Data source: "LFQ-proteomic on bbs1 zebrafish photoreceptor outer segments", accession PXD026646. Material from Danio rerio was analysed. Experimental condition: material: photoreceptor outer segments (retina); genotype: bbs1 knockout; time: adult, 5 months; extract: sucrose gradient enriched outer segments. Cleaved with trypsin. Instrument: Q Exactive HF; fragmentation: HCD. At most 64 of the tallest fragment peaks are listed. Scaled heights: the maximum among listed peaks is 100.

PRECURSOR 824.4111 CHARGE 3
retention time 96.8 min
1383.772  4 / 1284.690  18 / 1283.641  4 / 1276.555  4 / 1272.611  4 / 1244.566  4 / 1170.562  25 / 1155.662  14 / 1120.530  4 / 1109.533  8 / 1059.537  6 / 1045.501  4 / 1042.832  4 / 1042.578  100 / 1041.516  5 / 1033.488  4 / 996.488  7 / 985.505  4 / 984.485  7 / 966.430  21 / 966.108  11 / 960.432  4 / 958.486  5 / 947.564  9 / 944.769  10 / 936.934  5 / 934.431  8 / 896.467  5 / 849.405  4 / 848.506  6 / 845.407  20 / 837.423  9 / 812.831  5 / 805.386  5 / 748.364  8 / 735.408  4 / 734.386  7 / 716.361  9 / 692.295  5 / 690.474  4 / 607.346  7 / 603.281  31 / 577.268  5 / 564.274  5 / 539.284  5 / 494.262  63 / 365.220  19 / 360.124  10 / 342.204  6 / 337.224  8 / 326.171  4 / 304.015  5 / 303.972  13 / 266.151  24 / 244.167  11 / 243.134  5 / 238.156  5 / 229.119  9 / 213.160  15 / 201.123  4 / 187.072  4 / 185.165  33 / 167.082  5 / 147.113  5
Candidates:
1. IREYFGAFGEIETIELPM[Oxidation]DPK (0.99)
PTMs: oxidation on M18; Elemental formula: C113H171N25O35S; Monoisotopic mass: 2470.2090 Da; Intensity explained: 22%; Backbone bonds with an ion: 12 of 20; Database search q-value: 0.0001; Protein: Heterogeneous nuclear ribonucleoprotein A/B (hnrnpaba, Q6NYU8); Species: Danio rerio; Order not fixed by the main ion series: I1-A7, P17-D19
Fragment matches:
1383.772  4 [n/a] / 1284.690  18 [n/a] / 1283.641  4 [b11] / 1276.555  4 [n/a] / 1272.611  4 [n/a] / 1244.566  4 [n/a] / 1170.562  25 [b10] / 1155.662  14 [n/a] / 1120.530  4 [n/a] / 1109.533  8 [n/a] / 1059.537  6 [y9] / 1045.501  4 [n/a] / 1042.832  4 [n/a] / 1042.578  100 [n/a] / 1041.516  5 [b9] / 1033.488  4 [n/a] / 996.488  7 [n/a] / 985.505  4 [n/a] / 984.485  7 [b8] / 966.430  21 [n/a] / 966.108  11 [n/a] / 960.432  4 [n/a] / 958.486  5 [y8] / 947.564  9 [n/a] / 944.769  10 [n/a] / 936.934  5 [n/a] / 934.431  8 [n/a] / 896.467  5 [n/a] / 849.405  4 [n/a] / 848.506  6 [n/a] / 845.407  20 [y7] / 837.423  9 [b7] / 812.831  5 [n/a] / 805.386  5 [n/a] / 748.364  8 [n/a] / 735.408  4 [n/a] / 734.386  7 [n/a] / 716.361  9 [y6] / 692.295  5 [n/a] / 690.474  4 [n/a] / 607.346  7 [n/a] / 603.281  31 [y5] / 577.268  5 [b10-NH3 2+] / 564.274  5 [n/a] / 539.284  5 [y5-CH4SO] / 494.262  63 [n/a] / 365.220  19 [n/a] / 360.124  10 [internal-PM[Oxidation]D] / 342.204  6 [n/a] / 337.224  8 [n/a] / 326.171  4 [n/a] / 304.015  5 [n/a] / 303.972  13 [n/a] / 266.151  24 [n/a] / 244.167  11 [y2] / 243.134  5 [n/a] / 238.156  5 [n/a] / 229.119  9 [n/a] / 213.160  15 [n/a] / 201.123  4 [n/a] / 187.072  4 [n/a] / 185.165  33 [n/a] / 167.082  5 [n/a] / 147.113  5 [y1]